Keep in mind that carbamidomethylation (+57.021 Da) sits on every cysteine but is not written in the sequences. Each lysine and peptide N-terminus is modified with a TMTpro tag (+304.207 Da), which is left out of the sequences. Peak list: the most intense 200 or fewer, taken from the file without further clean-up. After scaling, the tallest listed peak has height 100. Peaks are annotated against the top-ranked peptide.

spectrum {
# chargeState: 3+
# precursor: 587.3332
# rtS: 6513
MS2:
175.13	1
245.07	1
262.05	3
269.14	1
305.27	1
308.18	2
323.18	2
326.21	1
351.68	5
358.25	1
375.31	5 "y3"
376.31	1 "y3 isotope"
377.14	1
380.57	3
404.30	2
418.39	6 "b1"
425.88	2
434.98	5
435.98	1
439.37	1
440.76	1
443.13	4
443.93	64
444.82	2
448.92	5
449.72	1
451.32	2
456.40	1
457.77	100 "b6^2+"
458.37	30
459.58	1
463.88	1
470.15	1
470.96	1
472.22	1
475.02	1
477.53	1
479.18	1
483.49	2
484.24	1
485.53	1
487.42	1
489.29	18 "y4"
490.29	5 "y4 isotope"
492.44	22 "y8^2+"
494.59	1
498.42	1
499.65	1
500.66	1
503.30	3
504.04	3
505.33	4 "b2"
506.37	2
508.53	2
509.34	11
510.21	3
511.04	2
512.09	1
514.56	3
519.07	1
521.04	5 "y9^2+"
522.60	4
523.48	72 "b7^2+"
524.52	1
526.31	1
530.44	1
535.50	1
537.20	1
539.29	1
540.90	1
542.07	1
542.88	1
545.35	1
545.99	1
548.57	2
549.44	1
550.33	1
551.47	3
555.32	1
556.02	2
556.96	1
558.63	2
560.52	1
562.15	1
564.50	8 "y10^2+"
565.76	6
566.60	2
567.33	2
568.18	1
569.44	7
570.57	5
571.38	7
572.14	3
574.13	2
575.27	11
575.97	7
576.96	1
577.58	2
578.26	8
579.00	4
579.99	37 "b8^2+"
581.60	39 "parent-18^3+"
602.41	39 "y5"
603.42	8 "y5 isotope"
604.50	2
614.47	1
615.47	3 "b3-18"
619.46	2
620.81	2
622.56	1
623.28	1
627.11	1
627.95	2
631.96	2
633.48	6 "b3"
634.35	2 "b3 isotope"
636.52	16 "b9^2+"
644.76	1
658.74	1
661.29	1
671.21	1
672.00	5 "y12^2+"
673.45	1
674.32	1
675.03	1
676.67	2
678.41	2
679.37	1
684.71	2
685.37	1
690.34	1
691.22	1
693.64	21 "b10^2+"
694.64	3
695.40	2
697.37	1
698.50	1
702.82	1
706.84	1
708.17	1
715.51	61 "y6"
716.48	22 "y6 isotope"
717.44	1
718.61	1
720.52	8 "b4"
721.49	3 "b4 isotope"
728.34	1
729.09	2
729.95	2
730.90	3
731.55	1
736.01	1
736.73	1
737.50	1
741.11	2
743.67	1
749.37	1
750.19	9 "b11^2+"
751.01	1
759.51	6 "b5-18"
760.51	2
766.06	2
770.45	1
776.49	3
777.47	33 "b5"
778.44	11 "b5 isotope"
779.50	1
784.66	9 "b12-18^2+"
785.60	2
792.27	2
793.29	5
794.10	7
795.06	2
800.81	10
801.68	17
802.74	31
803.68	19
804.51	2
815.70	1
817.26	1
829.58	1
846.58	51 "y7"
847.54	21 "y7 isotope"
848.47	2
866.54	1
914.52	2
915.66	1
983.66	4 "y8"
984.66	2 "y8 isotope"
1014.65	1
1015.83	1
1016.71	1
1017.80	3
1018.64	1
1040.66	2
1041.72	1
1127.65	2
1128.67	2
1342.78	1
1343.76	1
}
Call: LSQSGHMLLNLSR - 99%
Molecular formula: C69[13C]7H131N21[15N]2O22S | Theoretical neutral mass: 1758.9735 Da | Precursor error: +2.4 ppm | Matched intensity: 58% | Backbone bonds with an ion: 11 of 12 | Observed mass: 1758.978 Da | Order not fixed by the main ion series: S12-R13

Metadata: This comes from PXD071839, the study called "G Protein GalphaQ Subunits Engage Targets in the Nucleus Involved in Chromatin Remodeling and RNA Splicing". The sample comes from Homo sapiens. Digestion protease: trypsin. The instrument was Orbitrap Fusion, and the fragmentation method was CID. Fragments were measured at unit resolution, so match them within 0.5 m/z.